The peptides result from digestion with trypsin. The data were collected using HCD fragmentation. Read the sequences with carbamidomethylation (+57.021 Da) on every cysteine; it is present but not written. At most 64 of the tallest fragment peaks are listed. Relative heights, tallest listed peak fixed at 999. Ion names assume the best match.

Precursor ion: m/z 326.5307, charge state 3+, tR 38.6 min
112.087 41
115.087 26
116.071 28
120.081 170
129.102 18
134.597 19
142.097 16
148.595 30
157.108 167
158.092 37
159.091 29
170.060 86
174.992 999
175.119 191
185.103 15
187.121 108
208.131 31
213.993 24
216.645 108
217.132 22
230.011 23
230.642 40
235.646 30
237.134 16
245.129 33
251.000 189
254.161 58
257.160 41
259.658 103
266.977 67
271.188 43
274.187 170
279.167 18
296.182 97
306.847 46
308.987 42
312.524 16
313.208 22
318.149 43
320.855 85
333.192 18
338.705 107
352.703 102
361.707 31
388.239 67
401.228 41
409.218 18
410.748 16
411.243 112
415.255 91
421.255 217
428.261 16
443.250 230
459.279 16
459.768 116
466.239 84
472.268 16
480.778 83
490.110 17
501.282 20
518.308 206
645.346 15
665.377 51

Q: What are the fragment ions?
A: 175.119 y1, 274.187 y2, 421.255 y3, 518.308 y4, 259.658 y4++, 665.377 y5, 333.192 y5++, 411.243 y6++, 313.208 b2, 157.108 b2++, 230.642 b3++, 279.167 b4++, 352.703 b5++, 158.092 y1-NH3, 257.160 y2-NH3, 501.282 y4-NH3, 296.182 b2-NH3, 148.595 b2-NH3++, 443.250 b3-NH3, 320.855 parent-NH3+++, 217.132 internal FP-CO, 245.129 internal FP, 401.228 internal RFP, 112.087 Imm-R-NH3, 120.081 Imm-F

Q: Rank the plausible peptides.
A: RRFPFVR
Probability correct: 99%